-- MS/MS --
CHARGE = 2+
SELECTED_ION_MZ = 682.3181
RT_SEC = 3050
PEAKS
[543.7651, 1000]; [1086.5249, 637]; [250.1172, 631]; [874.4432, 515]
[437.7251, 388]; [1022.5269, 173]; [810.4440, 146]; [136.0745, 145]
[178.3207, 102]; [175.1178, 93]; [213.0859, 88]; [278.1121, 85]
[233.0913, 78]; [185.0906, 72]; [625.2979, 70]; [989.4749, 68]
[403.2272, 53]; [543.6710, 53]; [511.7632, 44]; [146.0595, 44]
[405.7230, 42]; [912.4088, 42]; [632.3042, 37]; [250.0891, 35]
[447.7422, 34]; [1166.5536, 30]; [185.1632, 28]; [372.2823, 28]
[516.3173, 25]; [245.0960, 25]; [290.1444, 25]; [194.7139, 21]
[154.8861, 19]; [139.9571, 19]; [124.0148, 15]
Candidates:
1. NYPDPNM[Oxidation]IIDR: very strong
Modifications: oxidation on M7 | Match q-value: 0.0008 | Neutral mass: 1362.622 Da | Stretches of unproven order: P5-M7
Peak labels: 136.0745 is imm. Y, 175.1178 is y1, 185.0906 is internal PD-CO, 213.0859 is internal PD, 250.1172 is a2, 278.1121 is b2, 290.1444 is y2, 403.2272 is y3, 405.7230 is y7-CH4SO²⁺, 437.7251 is y7²⁺, 511.7632 is y9-CH4SO²⁺, 516.3173 is y4, 543.7651 is y9²⁺, 625.2979 is y10²⁺, 810.4440 is y7-CH4SO, 874.4432 is y7, 989.4749 is y8, 1022.5269 is y9-CH4SO, 1086.5249 is y9

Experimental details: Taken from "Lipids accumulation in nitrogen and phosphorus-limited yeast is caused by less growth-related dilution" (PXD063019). Species in the dataset: Yarrowia lipolytica and Rhodotorula toruloides. Conditions of this sample: strain: IFO0880; material: cells; method: label-free data-dependent acquisition, Orbitrap Fusion Lumos. Proteins were subjected to digestion with trypsin. Ion dissociation was performed by HCD.